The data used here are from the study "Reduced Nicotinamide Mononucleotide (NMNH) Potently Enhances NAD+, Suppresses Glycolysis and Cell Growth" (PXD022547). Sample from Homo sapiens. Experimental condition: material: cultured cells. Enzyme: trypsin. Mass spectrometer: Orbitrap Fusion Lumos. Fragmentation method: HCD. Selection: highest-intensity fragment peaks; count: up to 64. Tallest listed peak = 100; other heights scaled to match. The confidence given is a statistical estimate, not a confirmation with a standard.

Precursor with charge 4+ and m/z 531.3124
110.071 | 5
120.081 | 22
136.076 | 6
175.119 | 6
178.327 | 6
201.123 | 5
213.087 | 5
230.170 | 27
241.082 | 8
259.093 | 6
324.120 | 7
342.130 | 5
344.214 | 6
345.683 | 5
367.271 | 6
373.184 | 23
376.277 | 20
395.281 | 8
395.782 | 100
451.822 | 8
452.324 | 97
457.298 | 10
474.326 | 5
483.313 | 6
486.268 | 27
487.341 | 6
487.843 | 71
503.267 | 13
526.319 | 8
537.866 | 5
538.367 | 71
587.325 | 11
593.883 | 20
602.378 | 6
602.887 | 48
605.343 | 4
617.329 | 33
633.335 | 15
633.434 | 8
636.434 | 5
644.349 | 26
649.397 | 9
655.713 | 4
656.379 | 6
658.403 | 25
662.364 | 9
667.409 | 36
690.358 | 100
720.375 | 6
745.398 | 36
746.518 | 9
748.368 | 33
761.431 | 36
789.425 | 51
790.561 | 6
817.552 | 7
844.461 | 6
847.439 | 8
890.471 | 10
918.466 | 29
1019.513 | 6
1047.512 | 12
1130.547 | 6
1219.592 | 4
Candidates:
#1 RTDIFGVEETAIGK(tmt)K(tmt) (high)
Modifications: a TMT 6/10/11-plex tag on K14 and a TMT 6/10/11-plex tag on K15 | From protein: Splicing factor 3A subunit 1 (SF3A1, Q15459) | Protein positions: 473-487 | Order not fixed by the main ion series: R1-D3
Fragment ions: 690.358 = b6; 395.782 = y3^2; 452.324 = y4^2; 538.367 = y6^2; 487.843 = y5^2; 789.425 = b7; 602.887 = y7^2; 667.409 = y8^2; 761.431 = a7; 918.466 = b8; 230.170 = whole tag; 486.268 = b4; 658.403 = y8-H2O^2; 373.184 = b3; 120.081 = immonium F; 376.277 = y1; 593.883 = y7-H2O^2; 633.335 = b5; 1047.512 = b9; 890.471 = a8; 662.364 = a6; 241.082 = int(EE-H2O); 1019.513 = a9; 790.561 = y3; 367.271 = y2^2; 1130.547 = b10-H2O; 259.093 = int(EE); 345.683 = b6^2; 605.343 = a5; 1219.592 = b11